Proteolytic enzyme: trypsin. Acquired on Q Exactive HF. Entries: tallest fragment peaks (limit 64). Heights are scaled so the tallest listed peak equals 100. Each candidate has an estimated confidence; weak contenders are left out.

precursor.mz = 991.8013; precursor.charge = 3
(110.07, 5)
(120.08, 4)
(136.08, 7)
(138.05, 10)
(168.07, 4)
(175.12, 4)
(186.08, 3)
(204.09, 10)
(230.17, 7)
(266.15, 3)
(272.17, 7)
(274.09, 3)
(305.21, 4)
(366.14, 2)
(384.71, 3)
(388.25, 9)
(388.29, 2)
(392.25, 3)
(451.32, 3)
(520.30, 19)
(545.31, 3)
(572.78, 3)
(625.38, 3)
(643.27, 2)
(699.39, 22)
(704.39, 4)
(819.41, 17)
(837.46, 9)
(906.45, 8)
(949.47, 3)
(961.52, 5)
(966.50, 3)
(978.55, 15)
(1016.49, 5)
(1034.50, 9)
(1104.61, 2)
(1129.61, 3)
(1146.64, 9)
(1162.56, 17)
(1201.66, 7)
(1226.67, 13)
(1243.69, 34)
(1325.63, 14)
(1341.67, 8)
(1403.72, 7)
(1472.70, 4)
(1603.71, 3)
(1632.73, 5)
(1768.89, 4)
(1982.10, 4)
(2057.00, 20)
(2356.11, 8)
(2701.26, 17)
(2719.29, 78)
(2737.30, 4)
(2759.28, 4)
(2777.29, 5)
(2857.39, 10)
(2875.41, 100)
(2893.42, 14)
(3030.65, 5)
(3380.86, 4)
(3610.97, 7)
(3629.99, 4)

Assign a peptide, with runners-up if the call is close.
(+304.21)-SQPSDSQQYFC(+57.02)PPAPLS(+79.97)PSSRPR [0.98]

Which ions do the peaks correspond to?
120.08	imm. F
136.08	imm. Y
175.12	y1
266.15	int(PPA)
272.17	y2
305.21	cleaved tag
384.71	y7-H3PO4^2
392.25	b1
520.30	b2
643.27	int(PSDSQQ)
699.39	y6
704.39	b4
819.41	b5
906.45	b6
978.55	y9-H3PO4
1016.49	b7-H2O
1034.50	b7
1146.64	y11-H3PO4
1162.56	b8
1243.69	y12-H3PO4
1325.63	b9
1341.67	y12
1403.72	y13-H3PO4
1472.70	b10
1632.73	b11
2057.00	y18-H3PO4
2356.11	y21-H3PO4

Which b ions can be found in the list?
b1, b2, b4, b5, b6, b7, b8, b9, b10 and b11.

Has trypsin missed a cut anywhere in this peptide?
No.

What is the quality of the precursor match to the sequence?
The computed m/z is 991.8010; the error is therefore +0.3 ppm.